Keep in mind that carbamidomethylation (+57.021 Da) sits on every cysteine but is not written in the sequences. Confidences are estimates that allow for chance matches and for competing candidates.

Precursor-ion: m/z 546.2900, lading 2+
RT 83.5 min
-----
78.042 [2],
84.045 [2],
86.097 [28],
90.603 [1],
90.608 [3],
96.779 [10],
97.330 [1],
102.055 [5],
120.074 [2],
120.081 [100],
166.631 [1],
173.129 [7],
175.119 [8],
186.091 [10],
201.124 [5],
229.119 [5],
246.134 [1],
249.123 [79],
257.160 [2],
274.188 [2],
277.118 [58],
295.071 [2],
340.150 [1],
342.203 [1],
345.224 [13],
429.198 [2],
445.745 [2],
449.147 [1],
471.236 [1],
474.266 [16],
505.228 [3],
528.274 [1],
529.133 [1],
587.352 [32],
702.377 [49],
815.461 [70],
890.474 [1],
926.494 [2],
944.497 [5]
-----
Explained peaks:
y1: 175.12
y2: 274.19
y3: 345.22
y4: 474.27
y5: 587.35
y6: 702.38
y7: 815.46
y8: 944.50
b2: 277.12
b4: 505.23
y2-NH3: 257.16
y8-H2O: 926.49
a2: 249.12
internal-ID-CO: 201.12
internal-ID: 229.12
internal-IDI: 342.20
internal-DIEA: 429.20
imm(E-H2O): 84.05
imm(L/I): 86.10
imm(E): 102.06
imm(F): 120.08
ID: FEIDIEAVR, secure, 99%
PTMs: none
Formula: C49H78N12O16
Precursor mass error: -0.4 ppm
Intensity explained: 90%
Bond coverage: 8 of 8
Measured neutral mass: 1090.565 Da
Residues whose order the peaks leave open: none

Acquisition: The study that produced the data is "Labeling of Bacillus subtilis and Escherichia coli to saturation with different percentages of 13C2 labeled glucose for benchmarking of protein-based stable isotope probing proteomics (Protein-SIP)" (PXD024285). Species listed for the study: Escherichia coli and Bacillus subtilis subsp. subtilis 6051-HGW. Experimental condition: strain: ATCC 6051; material: cells; medium: Bacillus minimal medium with glucose; treatment: glucose-2-13C labeling; dose: 0% 13C2 glucose (natural abundance). Digestion: trypsin. Instrument and fragmentation method: Q Exactive Plus, HCD.